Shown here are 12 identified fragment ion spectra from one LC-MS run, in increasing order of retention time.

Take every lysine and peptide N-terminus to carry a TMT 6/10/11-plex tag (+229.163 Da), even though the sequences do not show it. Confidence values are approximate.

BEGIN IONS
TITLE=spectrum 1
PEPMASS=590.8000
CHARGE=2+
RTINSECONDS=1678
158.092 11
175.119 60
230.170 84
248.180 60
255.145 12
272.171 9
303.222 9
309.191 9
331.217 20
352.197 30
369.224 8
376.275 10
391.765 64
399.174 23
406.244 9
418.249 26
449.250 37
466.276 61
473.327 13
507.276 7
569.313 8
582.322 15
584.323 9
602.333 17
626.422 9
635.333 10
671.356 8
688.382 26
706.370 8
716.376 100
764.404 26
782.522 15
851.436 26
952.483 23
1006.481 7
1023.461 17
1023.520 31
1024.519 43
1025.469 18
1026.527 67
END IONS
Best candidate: YNQANADR (confidence 0.90)
Calculated monoisotopic mass: 1179.5835 Da | Mass error: +1.6 ppm | Precursor neutral mass: 1179.585 Da
Fragment annotation: y1 at 175.119, b2 at 507.276, b3 at 635.333, b4 at 706.370, b7 at 1006.481, y1-NH3 at 158.092, tag ion at 230.170
Likely interfering peptide: TSPSNPPPR (2+), giving y2 at 272.171, y3 at 369.224, b2 at 418.249, y4 at 466.276, b4 at 602.333, b5 at 716.376, y7 at 764.404, y8 at 851.436

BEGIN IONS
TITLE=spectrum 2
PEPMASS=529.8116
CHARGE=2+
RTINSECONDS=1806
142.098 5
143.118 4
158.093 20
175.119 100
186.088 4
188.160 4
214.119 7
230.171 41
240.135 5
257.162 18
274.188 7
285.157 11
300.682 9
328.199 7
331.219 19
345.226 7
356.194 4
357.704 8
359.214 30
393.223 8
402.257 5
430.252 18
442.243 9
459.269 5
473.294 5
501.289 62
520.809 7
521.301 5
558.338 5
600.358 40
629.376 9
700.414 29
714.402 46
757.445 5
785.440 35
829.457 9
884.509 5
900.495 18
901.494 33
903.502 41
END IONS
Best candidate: EAAVNAVR (confidence 0.99)
Calculated monoisotopic mass: 1057.6083 Da | Mass error: +0.3 ppm | Precursor neutral mass: 1057.609 Da
Fragment annotation: y1 at 175.119, y2 at 274.188, y3 at 345.226, y4 at 459.269, y5 at 558.338, y6 at 629.376, y7 at 700.414, b1 at 359.214, b2 at 430.252, b3 at 501.289, b4 at 600.358, b5 at 714.402, b6 at 785.440, b7 at 884.509, y1-NH3 at 158.093, y2-NH3 at 257.162, y3-NH3 at 328.199, y4-NH3 at 442.243, a1 at 331.219, a2 at 402.257, a3 at 473.294, a6 at 757.445, parent-H2O 2+ at 520.809, parent-NH3 2+ at 521.301, internal NA at 186.088, internal VN at 214.119, internal AVN at 285.157, internal AAVN at 356.194, tag ion at 230.171

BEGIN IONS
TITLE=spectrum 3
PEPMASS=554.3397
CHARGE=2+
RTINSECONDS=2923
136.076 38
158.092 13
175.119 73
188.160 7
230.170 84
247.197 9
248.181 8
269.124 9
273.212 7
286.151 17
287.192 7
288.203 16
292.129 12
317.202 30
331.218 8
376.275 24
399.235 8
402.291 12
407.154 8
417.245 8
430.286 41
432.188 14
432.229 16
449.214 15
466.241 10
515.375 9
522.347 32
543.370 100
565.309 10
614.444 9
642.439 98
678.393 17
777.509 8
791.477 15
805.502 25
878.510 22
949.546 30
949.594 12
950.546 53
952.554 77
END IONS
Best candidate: SILVYQR (confidence 0.99)
Calculated monoisotopic mass: 1106.6651 Da | Mass error: -0.2 ppm | Precursor neutral mass: 1106.665 Da
Fragment annotation: y1 at 175.119, y3 at 466.241, y4 at 565.309, y5 at 678.393, y6 at 791.477, b1 at 317.202, b2 at 430.286, b3 at 543.370, b4 at 642.439, b5 at 805.502, y1-NH3 at 158.092, y2-NH3 at 286.151, y3-NH3 at 449.214, a2 at 402.291, a3 at 515.375, a4 at 614.444, a5 at 777.509, internal YQ at 292.129, immonium Y at 136.076, tag ion at 230.170

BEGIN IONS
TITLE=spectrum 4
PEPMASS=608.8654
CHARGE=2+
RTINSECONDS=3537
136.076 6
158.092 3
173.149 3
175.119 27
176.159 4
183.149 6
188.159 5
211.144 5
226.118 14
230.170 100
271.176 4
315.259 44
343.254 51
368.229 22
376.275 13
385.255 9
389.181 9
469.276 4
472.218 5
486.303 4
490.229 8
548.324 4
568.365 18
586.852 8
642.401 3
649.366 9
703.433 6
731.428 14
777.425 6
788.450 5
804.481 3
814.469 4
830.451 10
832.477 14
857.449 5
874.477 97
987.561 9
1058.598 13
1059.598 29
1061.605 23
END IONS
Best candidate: LPQYTPLR (confidence 0.99)
Calculated monoisotopic mass: 1215.7178 Da | Mass error: -1.3 ppm | Precursor neutral mass: 1215.716 Da
Fragment annotation: y1 at 175.119, y3 at 385.255, y4 at 486.303, y5 at 649.366, y6 at 777.425, y7 at 874.477, b1 at 343.254, b3 at 568.365, b4 at 731.428, b5 at 832.477, y1-NH3 at 158.092, y2-NH3 at 271.176, y3-NH3 at 368.229, y4-NH3 at 469.276, y7-NH3 at 857.449, b5-H2O at 814.469, a1 at 315.259, a4 at 703.433, a5 at 804.481, internal PL-CO at 183.149, internal PL at 211.144, internal PQ at 226.118, internal PQY at 389.181, internal PQYT at 490.229, immonium Y at 136.076, tag ion at 230.170

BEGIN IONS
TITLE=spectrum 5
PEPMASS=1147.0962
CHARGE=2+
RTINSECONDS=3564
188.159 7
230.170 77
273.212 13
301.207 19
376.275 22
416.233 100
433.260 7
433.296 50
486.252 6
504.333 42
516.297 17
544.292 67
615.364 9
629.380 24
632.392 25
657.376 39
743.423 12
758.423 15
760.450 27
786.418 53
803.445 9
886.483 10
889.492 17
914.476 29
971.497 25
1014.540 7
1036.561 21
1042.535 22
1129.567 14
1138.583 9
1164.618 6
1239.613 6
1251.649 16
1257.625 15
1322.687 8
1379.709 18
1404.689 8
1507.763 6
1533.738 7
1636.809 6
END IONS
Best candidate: ADQLEQGASQFEQQAGK (confidence 0.99)
Calculated monoisotopic mass: 2292.1752 Da | Mass error: +1.2 ppm | Precursor neutral mass: 2292.178 Da
Fragment annotation: y1 at 376.275, y2 at 433.296, y3 at 504.333, y4 at 632.392, y5 at 760.450, y6 at 889.492, y7 at 1036.561, y8 at 1164.618, y9 at 1251.649, y10 at 1322.687, y11 at 1379.709, y12 at 1507.763, y13 at 1636.809, b1 at 301.207, b2 at 416.233, b3 at 544.292, b4 at 657.376, b5 at 786.418, b6 at 914.476, b7 at 971.497, b8 at 1042.535, b9 at 1129.567, b10 at 1257.625, b11 at 1404.689, b12 at 1533.738, y4-NH3 at 615.364, y5-NH3 at 743.423, b10-H2O at 1239.613, a1 at 273.212, a3 at 516.297, a4 at 629.380, a5 at 758.423, a6 at 886.483, a8 at 1014.540, parent-NH3 2+ at 1138.583, tag ion at 230.170

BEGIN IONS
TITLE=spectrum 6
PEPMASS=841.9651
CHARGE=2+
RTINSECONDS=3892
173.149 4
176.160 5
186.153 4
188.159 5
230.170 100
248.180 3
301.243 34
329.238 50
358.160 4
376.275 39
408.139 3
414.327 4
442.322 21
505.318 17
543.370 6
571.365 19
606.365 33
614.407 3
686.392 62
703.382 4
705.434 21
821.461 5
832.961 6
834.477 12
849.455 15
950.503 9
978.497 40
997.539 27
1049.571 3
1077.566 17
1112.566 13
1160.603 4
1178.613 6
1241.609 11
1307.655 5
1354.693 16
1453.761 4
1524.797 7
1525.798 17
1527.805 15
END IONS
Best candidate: VLEDYEVTEK (confidence 0.99)
Calculated monoisotopic mass: 1681.9180 Da | Mass error: -1.4 ppm | Precursor neutral mass: 1681.916 Da
Fragment annotation: y1 at 376.275, y2 at 505.318, y3 at 606.365, y4 at 705.434, y5 at 834.477, y6 at 997.539, y7 at 1112.566, y8 at 1241.609, y9 at 1354.693, b1 at 329.238, b2 at 442.322, b3 at 571.365, b4 at 686.392, b5 at 849.455, b6 at 978.497, b7 at 1077.566, b8 at 1178.613, b9 at 1307.655, b8-H2O at 1160.603, a1 at 301.243, a2 at 414.327, a3 at 543.370, a5 at 821.461, a6 at 950.503, a7 at 1049.571, parent-H2O 2+ at 832.961, internal LED at 358.160, internal EDY at 408.139, tag ion at 230.170

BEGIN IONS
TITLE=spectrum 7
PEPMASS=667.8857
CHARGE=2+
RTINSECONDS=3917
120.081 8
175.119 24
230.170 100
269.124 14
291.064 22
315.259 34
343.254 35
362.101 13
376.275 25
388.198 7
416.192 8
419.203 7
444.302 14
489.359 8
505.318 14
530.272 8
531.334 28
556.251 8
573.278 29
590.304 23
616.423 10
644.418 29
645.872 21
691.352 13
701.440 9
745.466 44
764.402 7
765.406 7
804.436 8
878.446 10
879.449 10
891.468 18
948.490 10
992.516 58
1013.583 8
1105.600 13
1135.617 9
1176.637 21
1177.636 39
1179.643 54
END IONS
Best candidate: ITSITPGNFR (confidence 0.99)
Calculated monoisotopic mass: 1333.7557 Da | Mass error: +0.9 ppm | Precursor neutral mass: 1333.757 Da
Fragment annotation: y1 at 175.119, y5 at 590.304, y6 at 691.352, y7 at 804.436, y8 at 891.468, y9 at 992.516, b1 at 343.254, b2 at 444.302, b3 at 531.334, b4 at 644.418, b5 at 745.466, b8 at 1013.583, y3-NH3 at 419.203, y5-NH3 at 573.278, a1 at 315.259, a4 at 616.423, internal PGN at 269.124, internal PGNF at 416.192, immonium F at 120.081, tag ion at 230.170

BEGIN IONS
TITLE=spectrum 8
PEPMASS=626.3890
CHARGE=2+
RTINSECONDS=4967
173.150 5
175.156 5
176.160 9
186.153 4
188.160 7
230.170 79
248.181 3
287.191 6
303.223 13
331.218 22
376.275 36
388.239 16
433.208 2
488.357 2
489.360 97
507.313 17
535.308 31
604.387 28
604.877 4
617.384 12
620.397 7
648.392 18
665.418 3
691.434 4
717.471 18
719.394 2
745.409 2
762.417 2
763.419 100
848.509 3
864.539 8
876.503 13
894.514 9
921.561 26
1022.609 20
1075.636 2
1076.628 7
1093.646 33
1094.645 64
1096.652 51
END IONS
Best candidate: TGFLDLK (confidence 0.99)
Calculated monoisotopic mass: 1250.7640 Da | Mass error: -0.5 ppm | Precursor neutral mass: 1250.763 Da
Fragment annotation: y1 at 376.275, y2 at 489.360, y3 at 604.387, y4 at 717.471, y5 at 864.539, y6 at 921.561, b1 at 331.218, b2 at 388.239, b3 at 535.308, b4 at 648.392, b5 at 763.419, b6 at 876.503, b5-H2O at 745.409, a1 at 303.223, a3 at 507.313, a4 at 620.397, a6 at 848.509, parent-H2O 2+ at 617.384, internal GFLD at 433.208, tag ion at 230.170

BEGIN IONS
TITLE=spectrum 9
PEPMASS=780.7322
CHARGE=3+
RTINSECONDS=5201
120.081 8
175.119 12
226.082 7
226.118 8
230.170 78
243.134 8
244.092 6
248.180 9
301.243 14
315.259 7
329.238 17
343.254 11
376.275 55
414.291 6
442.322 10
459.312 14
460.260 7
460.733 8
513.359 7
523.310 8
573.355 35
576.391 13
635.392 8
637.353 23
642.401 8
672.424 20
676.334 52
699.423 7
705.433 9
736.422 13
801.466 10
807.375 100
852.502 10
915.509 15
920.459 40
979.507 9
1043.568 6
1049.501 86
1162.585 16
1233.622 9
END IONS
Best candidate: TESEMIELAQNEVNM(ox)K (confidence 0.99)
Calculated monoisotopic mass: 2339.1754 Da | Mass error: -0.3 ppm | Precursor neutral mass: 2339.175 Da
Fragment annotation: y1 at 376.275, y2 at 523.310, y3 at 637.353, y4 at 736.422, y6 at 979.507, b2 at 460.260, b4 at 676.334, b5 at 807.375, b6 at 920.459, b7 at 1049.501, b8 at 1162.585, b9 at 1233.622, y2-CH4SO at 459.312, y3-CH4SO at 573.355, y4-CH4SO at 672.424, y5-CH4SO at 801.466, y6-CH4SO at 915.509, y7-CH4SO at 1043.568, internal NE-H2O at 226.082, internal IE at 243.134, internal NE at 244.092, tag ion at 230.170

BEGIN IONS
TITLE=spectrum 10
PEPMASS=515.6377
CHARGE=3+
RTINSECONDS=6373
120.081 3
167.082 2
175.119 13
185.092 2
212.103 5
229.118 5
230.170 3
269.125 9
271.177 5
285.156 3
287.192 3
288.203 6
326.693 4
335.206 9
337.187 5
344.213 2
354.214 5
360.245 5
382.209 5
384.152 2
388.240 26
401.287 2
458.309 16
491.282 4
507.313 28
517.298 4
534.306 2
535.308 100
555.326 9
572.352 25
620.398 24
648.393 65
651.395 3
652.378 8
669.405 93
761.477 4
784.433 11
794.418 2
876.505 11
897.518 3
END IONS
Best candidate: GTFIIDPNGILR (confidence 0.99)
Calculated monoisotopic mass: 1543.8925 Da | Mass error: -0.8 ppm | Precursor neutral mass: 1543.891 Da
Fragment annotation: y1 at 175.119, y2 at 288.203, y3 at 401.287, y4 at 458.309, y5 at 572.352, y6 at 669.405, y6 2+ at 335.206, y7 at 784.433, y8 at 897.518, b1 at 287.192, b2 at 388.240, b3 at 535.308, b4 at 648.393, b5 at 761.477, b6 at 876.505, y2-NH3 at 271.177, y5-NH3 at 555.326, y6-NH3 at 652.378, y6-NH3 2+ at 326.693, b3-H2O at 517.298, a2 at 360.245, a3 at 507.313, a4 at 620.398, internal PN at 212.103, internal ID at 229.118, internal PNG at 269.125, internal NGI at 285.156, internal PNGI at 382.209, internal DPNG at 384.152, immonium F at 120.081, tag ion at 230.170

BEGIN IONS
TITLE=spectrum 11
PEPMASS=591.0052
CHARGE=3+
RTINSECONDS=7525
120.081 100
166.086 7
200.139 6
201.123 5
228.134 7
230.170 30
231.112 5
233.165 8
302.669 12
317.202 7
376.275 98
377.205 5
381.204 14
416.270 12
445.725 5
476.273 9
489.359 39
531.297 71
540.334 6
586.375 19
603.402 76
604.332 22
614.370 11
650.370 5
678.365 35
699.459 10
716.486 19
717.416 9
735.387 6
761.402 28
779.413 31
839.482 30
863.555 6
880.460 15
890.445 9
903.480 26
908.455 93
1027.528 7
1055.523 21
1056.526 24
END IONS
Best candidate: SVDFTEFLNIK (confidence 0.99)
Calculated monoisotopic mass: 1769.9969 Da | Mass error: -1.8 ppm | Precursor neutral mass: 1769.994 Da
Fragment annotation: y1 at 376.275, y2 at 489.359, y3 at 603.402, y4 at 716.486, y5 at 863.555, b1 at 317.202, b2 at 416.270, b3 at 531.297, b4 at 678.365, b5 at 779.413, b6 at 908.455, b7 at 1055.523, y3-NH3 at 586.375, y4-NH3 at 699.459, b5-H2O at 761.402, b6-H2O at 890.445, a4 at 650.370, a6 at 880.460, a7 at 1027.528, internal LN-CO at 200.139, internal LN at 228.134, immonium F at 120.081, tag ion at 230.170, b7 isotope at 1056.526

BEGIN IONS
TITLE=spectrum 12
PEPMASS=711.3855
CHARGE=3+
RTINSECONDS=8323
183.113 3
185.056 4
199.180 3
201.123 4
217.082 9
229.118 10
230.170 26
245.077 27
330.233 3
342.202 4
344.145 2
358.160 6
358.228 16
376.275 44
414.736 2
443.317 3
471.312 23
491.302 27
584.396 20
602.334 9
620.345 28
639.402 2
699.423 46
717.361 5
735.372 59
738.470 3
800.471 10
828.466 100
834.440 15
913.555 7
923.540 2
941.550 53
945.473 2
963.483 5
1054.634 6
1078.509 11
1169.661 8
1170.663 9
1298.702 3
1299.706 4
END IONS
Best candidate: QILDELIDEVDEDK (confidence 0.99)
Calculated monoisotopic mass: 2131.1302 Da | Mass error: +2.1 ppm | Precursor neutral mass: 2131.135 Da
Fragment annotation: y1 at 376.275, y2 at 491.302, y3 at 620.345, y4 at 735.372, y5 at 834.440, y6 at 963.483, y7 at 1078.509, y10 2+ at 717.361, b1 at 358.228, b2 at 471.312, b3 at 584.396, b4 at 699.423, b5 at 828.466, b6 at 941.550, b7 at 1054.634, b8 at 1169.661, b9 at 1298.702, y3-H2O at 602.334, y6-H2O at 945.473, b6-H2O at 923.540, a1 at 330.233, a2 at 443.317, a5 at 800.471, a6 at 913.555, internal LD-CO at 201.123, internal DE-CO at 217.082, internal LD at 229.118, internal DE at 245.077, internal ILD at 342.202, internal DEV at 344.145, internal LDE at 358.160, tag ion at 230.170, b8 isotope at 1170.663, b9 isotope at 1299.706

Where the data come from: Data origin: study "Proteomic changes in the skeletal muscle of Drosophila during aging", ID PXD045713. Sample species: Drosophila melanogaster. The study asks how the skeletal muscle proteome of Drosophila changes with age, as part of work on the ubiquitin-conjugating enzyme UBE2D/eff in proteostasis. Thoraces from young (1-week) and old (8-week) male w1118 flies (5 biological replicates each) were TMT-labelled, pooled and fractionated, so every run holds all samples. Conditions of this sample: run type: fraction series; strain: w1118; material: thorax (skeletal muscle), male; mixed conditions: age 1 week and 8 weeks; fraction: 6. The protease here was trypsin. Recorded with HCD fragmentation (instrument: Orbitrap Fusion).